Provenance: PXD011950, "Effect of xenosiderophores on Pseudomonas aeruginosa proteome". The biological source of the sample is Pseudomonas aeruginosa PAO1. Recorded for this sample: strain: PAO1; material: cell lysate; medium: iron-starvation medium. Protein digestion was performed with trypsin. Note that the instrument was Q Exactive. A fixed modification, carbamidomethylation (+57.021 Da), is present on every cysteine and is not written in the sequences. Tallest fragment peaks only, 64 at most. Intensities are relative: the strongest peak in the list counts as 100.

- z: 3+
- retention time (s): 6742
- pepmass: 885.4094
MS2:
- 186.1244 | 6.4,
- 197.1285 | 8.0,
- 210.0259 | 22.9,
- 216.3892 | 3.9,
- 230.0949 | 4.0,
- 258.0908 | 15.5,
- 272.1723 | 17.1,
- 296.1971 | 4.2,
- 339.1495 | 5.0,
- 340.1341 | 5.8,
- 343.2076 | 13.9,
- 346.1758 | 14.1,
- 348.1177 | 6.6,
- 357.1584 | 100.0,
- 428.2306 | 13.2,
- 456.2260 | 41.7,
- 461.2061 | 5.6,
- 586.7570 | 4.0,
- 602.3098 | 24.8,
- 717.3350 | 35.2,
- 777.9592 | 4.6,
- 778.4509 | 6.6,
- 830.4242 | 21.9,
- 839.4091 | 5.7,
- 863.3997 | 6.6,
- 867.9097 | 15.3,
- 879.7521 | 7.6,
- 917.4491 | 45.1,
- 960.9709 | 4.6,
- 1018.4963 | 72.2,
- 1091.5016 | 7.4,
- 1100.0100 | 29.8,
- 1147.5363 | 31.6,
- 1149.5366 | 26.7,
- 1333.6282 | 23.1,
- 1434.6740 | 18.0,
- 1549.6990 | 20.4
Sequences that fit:
1. CPVVYDSVGKDTWETSLDCVAPR (confident, 99%)
Modifications: only the fixed ones
Formula: C114H176N30O39S2
Share of listed intensity explained: 88%
Backbone bonds with an ion: 17 of 22
Protein match: Quinone oxidoreductase (qor, P43903)
Protein positions: 210-232
Species: Pseudomonas aeruginosa
Order taken from the database: C1-P2, Y5-D6, S7-V8, C19-V20, P22-R23
Ions assigned: 186.12 = internal GK, 197.13 = internal PV, 230.09 = a2, 258.09 = b2, 272.17 = y2, 296.20 = internal PVV, 339.15 = b3-H2O, 343.21 = y3, 357.16 = b3, 428.23 = a4, 456.23 = b4, 602.31 = y5, 717.34 = y6, 830.42 = y7, 839.41 = y14 2+, 867.91 = y15 2+, 879.75 = precursor-NH3 3+, 917.45 = y8, 960.97 = y17 2+, 1018.50 = y9, 1091.50 = y19-NH3 2+, 1100.01 = y19 2+, 1147.54 = y10, 1149.54 = y20 2+, 1333.63 = y11, 1434.67 = y12, 1549.70 = y13